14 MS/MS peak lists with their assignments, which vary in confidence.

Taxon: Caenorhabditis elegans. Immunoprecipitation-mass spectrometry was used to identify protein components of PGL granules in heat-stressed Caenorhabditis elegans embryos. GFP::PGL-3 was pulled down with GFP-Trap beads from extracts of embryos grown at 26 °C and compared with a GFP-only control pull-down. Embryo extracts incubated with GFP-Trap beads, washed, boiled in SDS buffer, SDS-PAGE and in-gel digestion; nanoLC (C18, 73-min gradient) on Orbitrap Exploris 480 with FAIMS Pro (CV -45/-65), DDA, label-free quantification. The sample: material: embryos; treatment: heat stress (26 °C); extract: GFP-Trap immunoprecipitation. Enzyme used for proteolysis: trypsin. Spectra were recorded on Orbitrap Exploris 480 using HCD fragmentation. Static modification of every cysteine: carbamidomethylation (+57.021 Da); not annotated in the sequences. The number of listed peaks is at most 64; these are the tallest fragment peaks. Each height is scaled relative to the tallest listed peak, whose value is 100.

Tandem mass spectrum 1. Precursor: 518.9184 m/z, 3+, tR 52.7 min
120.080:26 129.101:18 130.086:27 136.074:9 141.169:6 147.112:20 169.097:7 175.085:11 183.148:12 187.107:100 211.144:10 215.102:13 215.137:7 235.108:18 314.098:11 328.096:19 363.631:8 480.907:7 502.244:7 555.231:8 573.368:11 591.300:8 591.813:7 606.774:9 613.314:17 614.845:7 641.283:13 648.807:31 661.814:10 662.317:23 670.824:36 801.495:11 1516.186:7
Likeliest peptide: none found

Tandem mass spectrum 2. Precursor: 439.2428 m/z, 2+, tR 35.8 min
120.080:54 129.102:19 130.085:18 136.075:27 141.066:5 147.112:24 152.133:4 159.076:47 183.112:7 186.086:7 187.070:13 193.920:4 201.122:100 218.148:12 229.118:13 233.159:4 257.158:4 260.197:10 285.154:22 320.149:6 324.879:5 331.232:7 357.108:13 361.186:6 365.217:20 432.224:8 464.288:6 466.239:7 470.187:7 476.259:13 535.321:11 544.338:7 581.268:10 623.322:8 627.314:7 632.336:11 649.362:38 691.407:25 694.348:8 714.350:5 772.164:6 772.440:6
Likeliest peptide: DLNAVFAK
ID confidence: strong, 95%
Chemical formula: C40H64N10O12
Mass error: +0.6 ppm
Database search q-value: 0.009
Protein's organism: Caenorhabditis elegans
Matched peaks:
ion	m/z
imm F	120.080
y1-H2O+	129.102
y1-NH3+	130.085
y1+	147.112
int. NA	186.086
a2+	201.122
y2+	218.148
b2+	229.118
int. NAV	285.154
y3+	365.217
int. NAVF	432.224
y4+	464.288
y5+	535.321
y6-NH3+	632.336
y6+	649.362

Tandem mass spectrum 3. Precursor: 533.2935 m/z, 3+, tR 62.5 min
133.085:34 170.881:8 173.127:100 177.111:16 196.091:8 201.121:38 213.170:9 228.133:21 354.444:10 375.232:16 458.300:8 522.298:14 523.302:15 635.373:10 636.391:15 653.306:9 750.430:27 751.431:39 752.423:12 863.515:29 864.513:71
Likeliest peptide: none found

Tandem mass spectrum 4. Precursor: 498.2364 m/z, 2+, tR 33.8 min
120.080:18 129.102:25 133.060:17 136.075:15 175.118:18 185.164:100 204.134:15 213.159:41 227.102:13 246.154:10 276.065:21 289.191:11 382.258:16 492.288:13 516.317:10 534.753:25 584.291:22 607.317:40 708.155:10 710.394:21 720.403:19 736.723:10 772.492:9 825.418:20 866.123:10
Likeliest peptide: DCIDFVAR
ID confidence: strong, 90%
Chemical formula: C42H66N12O14S
Mass error: +4.0 ppm
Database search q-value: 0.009
Protein's organism: Caenorhabditis elegans
Matched peaks:
ion	m/z
imm F	120.080
y1+	175.118
y2+	246.154
b2+	276.065
y4+	492.288
y5+	607.317
y6+	720.403

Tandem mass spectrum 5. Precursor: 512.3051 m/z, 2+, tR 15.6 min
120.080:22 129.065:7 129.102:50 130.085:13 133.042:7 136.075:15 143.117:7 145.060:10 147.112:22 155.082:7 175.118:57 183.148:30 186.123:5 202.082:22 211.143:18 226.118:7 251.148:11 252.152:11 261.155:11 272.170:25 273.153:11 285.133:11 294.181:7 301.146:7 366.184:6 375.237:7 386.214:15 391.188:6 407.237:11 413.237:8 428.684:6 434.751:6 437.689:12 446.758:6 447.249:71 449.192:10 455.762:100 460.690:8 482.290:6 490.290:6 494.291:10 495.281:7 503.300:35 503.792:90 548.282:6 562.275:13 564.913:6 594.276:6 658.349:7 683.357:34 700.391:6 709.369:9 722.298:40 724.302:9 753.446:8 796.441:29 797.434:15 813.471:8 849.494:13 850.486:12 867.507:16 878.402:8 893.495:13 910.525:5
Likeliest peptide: LPLGTRPNR
ID confidence: moderate, 80%
Matched peaks:
ion	m/z
y1+	175.118
a2+	183.148
b2+	211.143
y3+	386.214
y7++	407.237
y8-H2O++	446.758
y8-NH3++	447.249
y8++	455.762
b5+	482.290
precursor-H2O++	503.300
precursor-NH3++	503.792
y6-NH3+	683.357
y6+	700.391
y7-NH3+	796.441
y7+	813.471
b8+	849.494
y8-NH3+	893.495
y8+	910.525

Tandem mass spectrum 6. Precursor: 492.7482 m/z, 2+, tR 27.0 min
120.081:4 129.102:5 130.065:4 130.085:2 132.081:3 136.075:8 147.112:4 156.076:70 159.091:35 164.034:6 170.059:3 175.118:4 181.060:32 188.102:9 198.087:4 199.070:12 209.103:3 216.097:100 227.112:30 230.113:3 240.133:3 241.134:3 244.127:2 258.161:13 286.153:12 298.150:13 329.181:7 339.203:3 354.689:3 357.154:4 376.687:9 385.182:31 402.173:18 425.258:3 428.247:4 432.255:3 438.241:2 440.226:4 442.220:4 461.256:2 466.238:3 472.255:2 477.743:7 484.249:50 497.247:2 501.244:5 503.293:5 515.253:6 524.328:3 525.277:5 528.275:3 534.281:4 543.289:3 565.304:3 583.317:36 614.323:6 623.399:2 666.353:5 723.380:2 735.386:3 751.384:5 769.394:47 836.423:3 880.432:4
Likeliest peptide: not identified

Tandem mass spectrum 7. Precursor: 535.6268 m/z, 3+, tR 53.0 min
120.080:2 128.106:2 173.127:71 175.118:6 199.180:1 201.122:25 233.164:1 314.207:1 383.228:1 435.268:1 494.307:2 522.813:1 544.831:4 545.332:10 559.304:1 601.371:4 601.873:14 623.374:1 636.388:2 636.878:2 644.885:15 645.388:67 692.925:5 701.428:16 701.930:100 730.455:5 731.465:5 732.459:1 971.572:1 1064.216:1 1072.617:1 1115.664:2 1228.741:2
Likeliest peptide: unknown

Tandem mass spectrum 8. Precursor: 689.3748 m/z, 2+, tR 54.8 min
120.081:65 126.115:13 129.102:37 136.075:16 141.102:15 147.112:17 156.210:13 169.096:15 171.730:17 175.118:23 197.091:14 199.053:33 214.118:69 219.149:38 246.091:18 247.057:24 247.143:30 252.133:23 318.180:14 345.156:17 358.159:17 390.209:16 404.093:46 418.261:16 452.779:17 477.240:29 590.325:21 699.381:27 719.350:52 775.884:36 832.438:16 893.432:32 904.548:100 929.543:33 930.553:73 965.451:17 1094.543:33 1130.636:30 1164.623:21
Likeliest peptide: VNMEPLIYSLAK
ID confidence: moderate, 80%
Matched peaks:
ion	m/z
y1-H2O+	129.102
imm Y	136.075
y1+	147.112
b2-NH3+	197.091
b2+	214.118
b3+	345.156
y4+	418.261
y8++	452.779
y8+	904.548
y10+	1164.623

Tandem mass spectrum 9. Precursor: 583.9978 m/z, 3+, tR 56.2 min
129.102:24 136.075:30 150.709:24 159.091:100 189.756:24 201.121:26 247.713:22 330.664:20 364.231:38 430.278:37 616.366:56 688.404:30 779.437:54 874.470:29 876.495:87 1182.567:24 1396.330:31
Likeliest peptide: LHLLPNWPYSVALAR
ID confidence: strong, 90%
Chemical formula: C84H128N22O19
Mass error: -0.6 ppm
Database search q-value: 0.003
Protein's organism: Caenorhabditis elegans
Matched peaks:
ion	m/z
imm Y	136.075
imm W	159.091
b3+	364.231
y4+	430.278
y6+	616.366
b6+	688.404
y7+	779.437
b7+	874.470
y8+	876.495

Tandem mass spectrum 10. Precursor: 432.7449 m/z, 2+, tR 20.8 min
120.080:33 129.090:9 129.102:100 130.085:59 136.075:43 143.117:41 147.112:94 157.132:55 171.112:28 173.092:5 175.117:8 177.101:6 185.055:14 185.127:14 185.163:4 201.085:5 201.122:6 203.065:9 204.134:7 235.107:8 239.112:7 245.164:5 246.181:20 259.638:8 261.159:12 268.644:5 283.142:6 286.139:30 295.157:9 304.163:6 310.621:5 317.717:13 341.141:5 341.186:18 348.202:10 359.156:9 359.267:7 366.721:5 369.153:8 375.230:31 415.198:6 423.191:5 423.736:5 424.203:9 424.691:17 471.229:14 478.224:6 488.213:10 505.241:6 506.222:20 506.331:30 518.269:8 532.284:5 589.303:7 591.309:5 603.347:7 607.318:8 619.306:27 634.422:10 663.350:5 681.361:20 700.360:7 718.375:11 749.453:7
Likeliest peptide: AATDFLVK
ID confidence: very weak, 35%
Matched peaks:
ion	m/z
imm F	120.080
y1-H2O+	129.102
y1-NH3+	130.085
y1+	147.112
y2+	246.181
b4-H2O+	341.141
b4+	359.156
y3+	359.267
precursor-H2O++	423.736
b5-H2O+	488.213
b5+	506.222
y4+	506.331
a6+	591.309
y5-H2O+	603.347
b6+	619.306
b7-H2O+	700.360
b7+	718.375

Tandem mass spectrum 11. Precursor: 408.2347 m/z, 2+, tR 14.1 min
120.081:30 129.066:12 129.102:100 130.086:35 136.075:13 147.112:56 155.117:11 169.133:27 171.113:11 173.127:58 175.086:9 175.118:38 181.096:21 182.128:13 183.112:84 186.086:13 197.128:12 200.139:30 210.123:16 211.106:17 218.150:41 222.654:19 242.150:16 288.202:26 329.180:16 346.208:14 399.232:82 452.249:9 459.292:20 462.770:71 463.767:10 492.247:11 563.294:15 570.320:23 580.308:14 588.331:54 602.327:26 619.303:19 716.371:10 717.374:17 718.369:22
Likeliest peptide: QVELQAK
ID confidence: strong, 95%
Chemical formula: C35H62N10O12
Mass error: -0.0 ppm
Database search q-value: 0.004
Protein's organism: Caenorhabditis elegans
Matched peaks:
ion	m/z
y1-H2O+	129.102
y1-NH3+	130.086
y1+	147.112
a2+	200.139
b2-H2O+	210.123
b2-NH3+	211.106
y2+	218.150
a3+	329.180
y3+	346.208
precursor-H2O++	399.232
b4-H2O+	452.249
y4+	459.292
y5-H2O+	570.320
b5-H2O+	580.308
y5+	588.331

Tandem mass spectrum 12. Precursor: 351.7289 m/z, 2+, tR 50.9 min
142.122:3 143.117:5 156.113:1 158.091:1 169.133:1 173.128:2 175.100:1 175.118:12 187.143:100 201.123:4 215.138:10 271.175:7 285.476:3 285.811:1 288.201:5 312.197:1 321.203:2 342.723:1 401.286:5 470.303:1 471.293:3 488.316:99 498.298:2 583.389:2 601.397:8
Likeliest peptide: no peptide assigned

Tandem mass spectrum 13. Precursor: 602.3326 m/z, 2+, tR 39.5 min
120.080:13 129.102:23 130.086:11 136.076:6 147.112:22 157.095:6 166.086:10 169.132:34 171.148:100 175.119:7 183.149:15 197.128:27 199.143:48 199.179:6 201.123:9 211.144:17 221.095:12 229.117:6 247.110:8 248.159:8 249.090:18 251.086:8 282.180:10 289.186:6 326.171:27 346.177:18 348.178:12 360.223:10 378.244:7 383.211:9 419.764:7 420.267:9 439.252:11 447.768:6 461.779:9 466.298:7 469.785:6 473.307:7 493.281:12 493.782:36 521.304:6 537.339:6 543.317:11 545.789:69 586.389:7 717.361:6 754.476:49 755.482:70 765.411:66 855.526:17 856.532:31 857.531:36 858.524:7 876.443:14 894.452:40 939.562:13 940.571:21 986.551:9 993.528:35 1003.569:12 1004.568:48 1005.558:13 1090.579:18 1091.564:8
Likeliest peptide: IPVEPFSSVTK
ID confidence: strong, 95%
Chemical formula: C56H90N12O17
Mass error: -3.4 ppm
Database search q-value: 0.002
Protein's organism: Caenorhabditis elegans
Matched peaks:
ion	m/z
imm F	120.080
y1-H2O+	129.102
y1-NH3+	130.086
y1+	147.112
a2+	183.149
b2+	211.144
y2+	248.159
y6-NH3++	326.171
y7++	383.211
b4+	439.252
y10++	545.789
y7+	765.411
y8-H2O+	876.443
y8+	894.452
y9+	993.528
y10+	1090.579

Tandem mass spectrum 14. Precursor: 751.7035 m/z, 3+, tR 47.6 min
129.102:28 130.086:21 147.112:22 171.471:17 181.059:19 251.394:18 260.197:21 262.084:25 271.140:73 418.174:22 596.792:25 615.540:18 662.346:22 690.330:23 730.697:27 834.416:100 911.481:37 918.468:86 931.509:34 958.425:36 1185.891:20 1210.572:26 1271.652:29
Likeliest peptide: GVNM[Oxidation]PAPADISLIHMDAIESR
ID confidence: strong, 90%
Chemical formula: C95H157N27O32S2
Mass error: -1.9 ppm
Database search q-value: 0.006
Protein's organism: Caenorhabditis elegans
Matched peaks:
ion	m/z
a2+	129.102
int. NM[Oxidation]	262.084
b3+	271.140
b4+	418.174
y6+	690.330
y15++	834.416
y17++	918.468
y8+	958.425
y11+	1271.652